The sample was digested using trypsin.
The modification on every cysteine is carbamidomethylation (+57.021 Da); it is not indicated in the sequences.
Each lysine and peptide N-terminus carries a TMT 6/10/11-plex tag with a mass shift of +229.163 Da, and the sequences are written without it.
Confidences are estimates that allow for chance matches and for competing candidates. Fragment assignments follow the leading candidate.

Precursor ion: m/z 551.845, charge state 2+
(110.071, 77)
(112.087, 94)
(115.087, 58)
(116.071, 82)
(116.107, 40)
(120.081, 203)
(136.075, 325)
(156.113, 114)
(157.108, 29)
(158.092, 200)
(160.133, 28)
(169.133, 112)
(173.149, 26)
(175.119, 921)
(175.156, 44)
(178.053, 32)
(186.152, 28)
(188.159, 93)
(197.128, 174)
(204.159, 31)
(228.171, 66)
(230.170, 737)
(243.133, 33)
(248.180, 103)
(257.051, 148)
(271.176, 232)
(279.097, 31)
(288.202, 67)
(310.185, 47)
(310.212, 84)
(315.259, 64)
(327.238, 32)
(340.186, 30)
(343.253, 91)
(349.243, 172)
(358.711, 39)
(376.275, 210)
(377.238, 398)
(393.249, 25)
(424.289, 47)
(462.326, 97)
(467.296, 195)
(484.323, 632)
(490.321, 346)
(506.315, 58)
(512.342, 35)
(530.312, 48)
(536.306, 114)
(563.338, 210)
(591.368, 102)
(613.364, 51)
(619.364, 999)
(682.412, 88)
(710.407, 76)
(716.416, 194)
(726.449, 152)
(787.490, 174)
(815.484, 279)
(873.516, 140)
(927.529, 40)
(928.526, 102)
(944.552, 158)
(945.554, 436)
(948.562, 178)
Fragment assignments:
imm(R-NH3) 112.087
imm(F) 120.081
y1-H2O 157.108
y1-NH3 158.092
int. PV-CO 169.133
y1 175.119
int. PV 197.128
tag ion 230.170
int. IE 243.133
y2-NH3 271.176
y2 288.202
int. PVL 310.212
int. IEP 340.186
a1 349.243
b1 377.238
a2 462.326
y4-NH3 467.296
y4 484.323
b2 490.321
a3 591.368
y5 613.364
b3 619.364
b4 716.416
y6 726.449
a5 787.490
b5 815.484
Suggested sequence: FIEPVLR [99%]
Explained intensity: 65%
Backbone bonds with an ion: 6 of 6